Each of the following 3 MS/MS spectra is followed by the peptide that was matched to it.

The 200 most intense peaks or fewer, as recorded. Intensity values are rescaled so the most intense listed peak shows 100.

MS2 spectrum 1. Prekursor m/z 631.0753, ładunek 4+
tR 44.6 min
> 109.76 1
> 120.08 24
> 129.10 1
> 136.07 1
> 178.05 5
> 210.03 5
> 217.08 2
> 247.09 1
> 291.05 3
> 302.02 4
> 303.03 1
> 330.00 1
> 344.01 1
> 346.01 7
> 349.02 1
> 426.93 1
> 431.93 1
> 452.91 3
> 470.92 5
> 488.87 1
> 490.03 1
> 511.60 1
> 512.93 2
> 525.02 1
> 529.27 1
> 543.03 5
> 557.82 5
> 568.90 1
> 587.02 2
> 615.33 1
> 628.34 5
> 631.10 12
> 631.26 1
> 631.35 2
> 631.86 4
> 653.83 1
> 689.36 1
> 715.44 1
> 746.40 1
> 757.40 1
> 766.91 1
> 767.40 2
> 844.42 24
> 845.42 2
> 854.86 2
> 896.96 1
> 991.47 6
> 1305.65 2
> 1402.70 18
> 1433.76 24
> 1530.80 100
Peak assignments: 715.44 is y6; 557.82 is y10^2; 615.33 is y11^2 +D; 1433.76 is y13 +GF; 1530.80 is y14 +P; 896.96 is y16^2 +DF; 529.27 is b5; 628.34 is b6 +V; 844.42 is b8 +TD; 991.47 is b9 +F; 129.10 is y1-H2O; 757.40 is y14-NH3^2; 217.08 is internal TD; 120.08 is Imm-F; 845.42 is b8 isotope
Top candidate: [Acetyl]-ATRGTVTDFPGFDGRADAEVLRK
Chance of being right: 90%

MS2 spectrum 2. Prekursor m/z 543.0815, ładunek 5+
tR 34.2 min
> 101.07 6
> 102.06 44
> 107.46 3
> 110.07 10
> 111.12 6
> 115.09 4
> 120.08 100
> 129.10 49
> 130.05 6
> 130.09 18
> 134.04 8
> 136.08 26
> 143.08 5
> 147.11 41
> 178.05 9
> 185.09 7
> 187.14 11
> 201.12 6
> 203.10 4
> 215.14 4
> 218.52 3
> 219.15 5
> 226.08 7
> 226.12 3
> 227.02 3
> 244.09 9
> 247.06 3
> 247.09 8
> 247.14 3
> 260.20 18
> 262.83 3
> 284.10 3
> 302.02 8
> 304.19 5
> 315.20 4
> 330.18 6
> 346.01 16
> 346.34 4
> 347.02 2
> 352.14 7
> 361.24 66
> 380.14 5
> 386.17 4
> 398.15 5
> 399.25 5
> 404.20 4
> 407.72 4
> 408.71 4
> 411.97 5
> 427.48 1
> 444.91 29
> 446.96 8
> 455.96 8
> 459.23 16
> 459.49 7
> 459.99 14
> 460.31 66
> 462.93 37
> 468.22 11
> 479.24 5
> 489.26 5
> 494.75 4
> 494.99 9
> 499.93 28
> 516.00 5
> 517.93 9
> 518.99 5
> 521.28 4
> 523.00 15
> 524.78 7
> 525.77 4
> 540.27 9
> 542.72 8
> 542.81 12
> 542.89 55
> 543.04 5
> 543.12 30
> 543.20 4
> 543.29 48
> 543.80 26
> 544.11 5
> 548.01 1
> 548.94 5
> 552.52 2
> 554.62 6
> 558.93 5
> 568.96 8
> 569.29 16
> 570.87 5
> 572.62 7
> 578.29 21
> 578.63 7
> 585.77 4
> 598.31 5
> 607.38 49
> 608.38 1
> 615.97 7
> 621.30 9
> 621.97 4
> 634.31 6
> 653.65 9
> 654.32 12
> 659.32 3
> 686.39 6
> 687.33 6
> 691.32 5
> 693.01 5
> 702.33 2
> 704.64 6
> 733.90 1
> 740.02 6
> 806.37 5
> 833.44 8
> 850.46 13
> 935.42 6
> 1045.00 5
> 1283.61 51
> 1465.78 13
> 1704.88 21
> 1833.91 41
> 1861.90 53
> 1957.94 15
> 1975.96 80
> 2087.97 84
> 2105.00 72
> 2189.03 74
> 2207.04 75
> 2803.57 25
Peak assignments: 147.11 is y1 +K; 260.20 is y2 +I; 361.24 is y3 +T; 460.31 is y4 +V; 607.38 is y5 +F; 304.19 is y5^2; 850.46 is y7 +NE; 525.77 is y9^2 +AE; 399.25 is b3 +RNK; 806.37 is b6 +YED; 935.42 is b7 +E; 468.22 is b7^2; 554.62 is b13^3; 578.29 is b14^3 +A; 1861.90 is b15 +E; 621.30 is b15^3; 1975.96 is b16 +N; 659.32 is b16^3; 2105.00 is b17 +E; 702.33 is b17^3; 129.10 is y1-H2O; 130.09 is y1-NH3; 833.44 is y7-NH3; 1957.94 is b16-H2O; 2087.97 is b17-NH3; 1833.91 is a15; 187.14 is internal TI-CO; 201.12 is internal VT; 215.14 is internal TI; 219.15 is internal FV-CO; 226.08 is internal EN-H2O; 244.09 is internal EN; 247.14 is internal FV; 102.06 is Imm-E; 120.08 is Imm-F; 136.08 is Imm-Y; 578.63 is b14^3 isotope; 608.38 is y5 isotope
Top candidate: RNKYEDEINKRTNAENEFVTIK
Chance of being right: 99%

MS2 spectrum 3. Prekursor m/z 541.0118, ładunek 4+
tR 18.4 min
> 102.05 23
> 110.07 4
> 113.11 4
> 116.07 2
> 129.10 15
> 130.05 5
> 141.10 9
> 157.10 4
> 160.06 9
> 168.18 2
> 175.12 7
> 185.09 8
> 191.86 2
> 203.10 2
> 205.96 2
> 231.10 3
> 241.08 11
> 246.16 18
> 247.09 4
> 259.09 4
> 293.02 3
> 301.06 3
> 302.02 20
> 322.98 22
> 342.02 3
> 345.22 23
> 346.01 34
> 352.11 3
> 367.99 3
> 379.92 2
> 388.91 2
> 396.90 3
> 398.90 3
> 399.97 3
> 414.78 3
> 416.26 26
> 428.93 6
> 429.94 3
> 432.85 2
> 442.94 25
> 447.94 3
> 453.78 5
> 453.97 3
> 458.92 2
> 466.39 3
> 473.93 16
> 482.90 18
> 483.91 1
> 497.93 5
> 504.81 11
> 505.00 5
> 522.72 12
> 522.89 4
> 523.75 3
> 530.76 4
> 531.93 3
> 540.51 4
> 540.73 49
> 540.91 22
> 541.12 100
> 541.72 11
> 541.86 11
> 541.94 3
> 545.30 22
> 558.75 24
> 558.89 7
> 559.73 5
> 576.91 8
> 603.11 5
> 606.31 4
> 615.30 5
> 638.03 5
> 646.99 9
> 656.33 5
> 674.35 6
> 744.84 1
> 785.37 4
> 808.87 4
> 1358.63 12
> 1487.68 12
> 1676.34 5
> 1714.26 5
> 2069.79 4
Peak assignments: 175.12 is y1 +R; 246.16 is y2 +A; 345.22 is y3 +V; 416.26 is y4 +A; 545.30 is y5 +E; 674.35 is y6 +E; 615.30 is b10^2; 1358.63 is b11 +E; 1487.68 is b12 +E; 808.87 is b13^2 +E; 656.33 is y6-H2O; 785.37 is y7-H2O; 522.72 is y9-NH3^2; 606.31 is b10-H2O^2
Top candidate: KAKQEEKEEEEEEEAVAR
Chance of being right: 90%

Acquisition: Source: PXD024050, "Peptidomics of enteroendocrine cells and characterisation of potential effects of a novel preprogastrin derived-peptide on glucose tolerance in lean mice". The sample under study is from Mus musculus. FACS-sorted cells or tissue homogenised in 6 M guanidine HCl, 80% acetonitrile precipitation, HLB µElution SPE, reduction and alkylation; nano-flow LC-MS/MS on Q Exactive Plus, data-dependent acquisition, PEAKS identification. There was no protease digestion in this experiment.